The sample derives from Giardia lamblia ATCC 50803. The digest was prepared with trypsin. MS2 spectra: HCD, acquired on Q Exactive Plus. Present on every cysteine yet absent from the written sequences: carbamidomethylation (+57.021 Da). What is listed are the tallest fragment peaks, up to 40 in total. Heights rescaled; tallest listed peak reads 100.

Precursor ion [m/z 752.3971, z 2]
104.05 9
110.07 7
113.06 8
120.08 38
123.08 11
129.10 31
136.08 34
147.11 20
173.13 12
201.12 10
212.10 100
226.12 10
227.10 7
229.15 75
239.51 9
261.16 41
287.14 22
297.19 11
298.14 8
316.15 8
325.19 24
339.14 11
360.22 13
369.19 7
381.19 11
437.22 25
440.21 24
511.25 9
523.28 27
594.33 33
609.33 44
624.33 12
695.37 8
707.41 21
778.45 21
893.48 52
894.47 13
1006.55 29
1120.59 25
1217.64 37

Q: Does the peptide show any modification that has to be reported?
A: Yes, report acetylation on the N-terminus.

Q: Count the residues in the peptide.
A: Its length is 13 residues.

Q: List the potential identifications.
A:
  (ac)-MLPNIDALAYVNK (confidence 99%)

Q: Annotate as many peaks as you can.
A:
212.10: int PN
893.48: y8
609.33: y11(2+)
261.16: y2
1217.64: y11
136.08: imm Y
594.33: y5
129.10: y1-H2O
1006.55: y9
523.28: y4
1120.59: y10
325.19: int LPN
440.21: int PNID
287.14: b2
778.45: y7
707.41: y6
147.11: y1
360.22: y3
624.33: int PNIDAL
104.05: imm M

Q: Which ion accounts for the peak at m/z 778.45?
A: The ion observed at m/z 778.45 is y7. It represents the last 7 residues (ALAYVNK), charge 1+.